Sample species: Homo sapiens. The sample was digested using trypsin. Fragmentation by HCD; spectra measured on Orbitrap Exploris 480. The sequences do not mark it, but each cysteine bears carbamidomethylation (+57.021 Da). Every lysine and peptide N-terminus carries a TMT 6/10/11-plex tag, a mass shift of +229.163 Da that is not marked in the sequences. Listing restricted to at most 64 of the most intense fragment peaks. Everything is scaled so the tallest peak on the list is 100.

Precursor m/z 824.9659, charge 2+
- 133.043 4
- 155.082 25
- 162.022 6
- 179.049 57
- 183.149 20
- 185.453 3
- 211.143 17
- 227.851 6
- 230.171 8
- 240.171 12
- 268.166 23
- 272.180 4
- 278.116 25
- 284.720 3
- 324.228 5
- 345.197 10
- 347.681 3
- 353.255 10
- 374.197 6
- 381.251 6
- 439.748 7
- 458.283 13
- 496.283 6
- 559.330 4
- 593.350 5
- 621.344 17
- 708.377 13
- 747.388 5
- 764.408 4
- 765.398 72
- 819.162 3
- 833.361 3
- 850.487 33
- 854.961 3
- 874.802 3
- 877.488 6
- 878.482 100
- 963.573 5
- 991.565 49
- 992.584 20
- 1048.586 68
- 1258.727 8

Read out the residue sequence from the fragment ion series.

For precursor m/z 824.9659 and charge 2+: neutral mass 1647.917 Da.

Stepping through the b ions from the N-terminus, beginning from a proton (1.007):
b1 345.197: +344.190 = D with the terminal +229.16
b2 458.283: +113.086 = L/I
b3 621.344: +163.061 = Y
b4 708.377: +87.033 = S
b5 765.398: +57.021 = G
b6 878.482: +113.084 = L/I
b7 991.565: +113.083 = L/I
b8 1048.586: +57.021 = G
b10 1258.727: +210.141 = a gap (could be L/I + P, in either order)
From the final b ion to the full peptide (MH+, water subtracted): 372.19 = a gap that this step does not resolve

From these steps alone: DLYSGLLG[gap 210.141][gap 372.19]. L stands for leucine or isoleucine, which have the same mass.

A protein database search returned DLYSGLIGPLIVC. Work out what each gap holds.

210.141 Da is PL, whose residues add up to 210.137.
372.19 Da is IVC[Carbamidomethyl], whose residues add up to 372.183.
The whole peptide comes to 1647.911 Da, against 1647.917 measured.

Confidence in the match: very high
Peak identities: 133.043 = imm. C(cam), 155.082 = int(GP), 179.049 = y1, 183.149 = int(PL-CO), 211.143 = int(PL), 230.171 = tag ion, 268.166 = int(IGP), 278.116 = y2, 324.228 = int(PLI), 345.197 = b1, 381.251 = int(LIGP), 458.283 = b2, 593.350 = a3, 621.344 = b3, 708.377 = b4, 747.388 = b5-H2O, 765.398 = b5, 850.487 = a6, 878.482 = b6, 963.573 = a7, 991.565 = b7, 1048.586 = b8, 1258.727 = b10